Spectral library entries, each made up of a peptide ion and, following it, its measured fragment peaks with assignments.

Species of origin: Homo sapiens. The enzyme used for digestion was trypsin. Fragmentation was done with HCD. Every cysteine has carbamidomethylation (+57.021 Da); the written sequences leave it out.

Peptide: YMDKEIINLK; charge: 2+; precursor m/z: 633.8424
129.102 53 y1-H2O
130.086 26 y1-NH3
136.076 42 imm(Y)
147.113 39 y1
169.133 2
185.059 2
194.572 2
201.124 5
205.092 2
217.082 14
219.113 80
226.119 21
228.134 4 int IN
229.119 4
239.115 3
244.129 25 int DK
245.077 5
247.148 3
260.197 24 y2
267.116 100 a2
294.952 4
295.111 25 b2
341.218 4 int IIN
357.214 8 y3-NH3
374.241 36 y3
381.407 3
410.137 26 b3
486.793 17 y8(2+)
487.327 29 y4
538.234 8 b4
552.314 19 y9(2+)
562.257 4
599.348 5
600.410 34 y5
625.345 13
649.268 7 b5-H2O
667.277 19 b5
711.437 5 y6-H2O
729.449 52 y6
780.362 14 b6
857.544 29 y7
866.736 4
875.246 4
893.448 17 b7
894.438 16
955.557 5 y8-NH3
956.547 5
966.034 4
972.576 79 y8
1007.504 17 b8
1103.591 8
1120.586 7 b9
1307.504 5
Estimated confidence: 99%